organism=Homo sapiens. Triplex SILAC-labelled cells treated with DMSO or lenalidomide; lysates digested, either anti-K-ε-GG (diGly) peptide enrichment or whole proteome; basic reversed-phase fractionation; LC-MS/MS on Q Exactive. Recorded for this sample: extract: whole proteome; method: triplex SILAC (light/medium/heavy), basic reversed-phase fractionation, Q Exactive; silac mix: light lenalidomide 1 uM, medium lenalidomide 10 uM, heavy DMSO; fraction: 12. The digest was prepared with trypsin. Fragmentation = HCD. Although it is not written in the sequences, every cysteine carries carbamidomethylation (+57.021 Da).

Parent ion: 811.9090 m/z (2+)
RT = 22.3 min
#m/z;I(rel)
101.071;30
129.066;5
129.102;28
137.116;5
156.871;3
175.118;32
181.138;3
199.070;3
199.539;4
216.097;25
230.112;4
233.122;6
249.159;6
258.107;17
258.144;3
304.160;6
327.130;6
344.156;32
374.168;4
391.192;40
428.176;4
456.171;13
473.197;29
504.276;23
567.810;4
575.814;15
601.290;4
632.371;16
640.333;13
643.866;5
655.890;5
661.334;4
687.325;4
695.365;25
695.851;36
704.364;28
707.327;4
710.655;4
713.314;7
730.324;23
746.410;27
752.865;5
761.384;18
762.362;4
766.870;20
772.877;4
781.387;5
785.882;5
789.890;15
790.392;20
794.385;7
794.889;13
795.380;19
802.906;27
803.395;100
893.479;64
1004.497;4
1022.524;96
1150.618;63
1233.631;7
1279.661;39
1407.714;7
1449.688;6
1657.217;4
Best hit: TNQEKEFNKLSER
Assignment confidence: 99%
Other possibilities: none found
PTMs: none
Formula: C68H111N21O25
Error: -1.6 ppm
Bond coverage: 12 of 12
Protein match: Kinesin-like protein KIF15 (KIF15, Q9NS87)
Location: 826-838
Measured neutral mass: 1621.803 Da
Labelled peaks: 101.071 [Imm-Q] | 175.118 [y1] | 199.070 [b2-NH3] | 216.097 [b2] | 230.112 [internal-QE-CO] | 258.107 [internal-QE] | 258.144 [internal-EK] | 304.160 [y2] | 327.130 [b3-NH3] | 344.156 [b3] | 374.168 [y3-NH3] | 391.192 [y3] | 456.171 [b4-NH3] | 473.197 [b4] | 504.276 [y4] | 575.814 [y9 2+] | 601.290 [b5] | 632.371 [y5] | 640.333 [y10 2+] | 695.851 [y11-NH3 2+] | 704.364 [y11 2+] | 713.314 [b6-NH3] | 746.410 [y6] | 752.865 [y12-NH3 2+] | 761.384 [y12 2+] | 802.906 [precursor-H2O 2+] | 803.395 [precursor-NH3 2+] | 893.479 [y7] | 1022.524 [y8] | 1150.618 [y9] | 1279.661 [y10] | 1407.714 [y11]